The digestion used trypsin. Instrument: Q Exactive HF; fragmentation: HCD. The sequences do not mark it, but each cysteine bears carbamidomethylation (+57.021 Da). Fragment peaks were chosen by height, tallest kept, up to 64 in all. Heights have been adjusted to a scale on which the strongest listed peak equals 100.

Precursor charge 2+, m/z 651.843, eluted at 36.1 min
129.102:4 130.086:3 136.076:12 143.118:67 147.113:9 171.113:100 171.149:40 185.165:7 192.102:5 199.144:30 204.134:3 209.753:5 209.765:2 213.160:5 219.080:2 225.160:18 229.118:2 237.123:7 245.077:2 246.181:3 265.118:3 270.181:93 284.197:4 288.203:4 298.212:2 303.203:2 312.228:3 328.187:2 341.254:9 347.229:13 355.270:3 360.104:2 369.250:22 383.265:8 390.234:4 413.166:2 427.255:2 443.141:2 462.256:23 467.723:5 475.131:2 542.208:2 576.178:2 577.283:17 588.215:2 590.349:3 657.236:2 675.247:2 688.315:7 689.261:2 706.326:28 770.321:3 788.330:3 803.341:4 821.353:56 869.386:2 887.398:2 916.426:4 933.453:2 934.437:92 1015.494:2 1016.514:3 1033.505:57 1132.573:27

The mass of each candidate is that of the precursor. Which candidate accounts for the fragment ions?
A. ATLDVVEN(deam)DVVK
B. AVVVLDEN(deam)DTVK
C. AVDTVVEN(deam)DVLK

Best fit: B

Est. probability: 0.99
Peak labels: y1-H2O (129.10) | y1-NH3 (130.09) | a2 (143.12) | y1 (147.11) | b2 (171.11) | internal VV-CO (171.15) | internal VL-CO (185.17) | internal VV (199.14) | internal VL (213.16) | internal LD (229.12) | internal DE (245.08) | y2 (246.18) | b3 (270.18) | internal VVV (298.21) | internal VVL (312.23) | internal VLD (328.19) | a4 (341.25) | y3 (347.23) | internal DEN(deam) (360.10) | b4 (369.25) | internal VVLD (427.26) | y4 (462.26) | y8²⁺ (467.72) | internal DEN(deam)D (475.13) | y5 (577.28) | y6-H2O (688.32) | y6 (706.33) | y7-H2O (803.34) | y7 (821.35) | y8-H2O (916.43) | y8 (934.44) | y9-H2O (1015.49) | y9 (1033.51) | y10 (1132.57)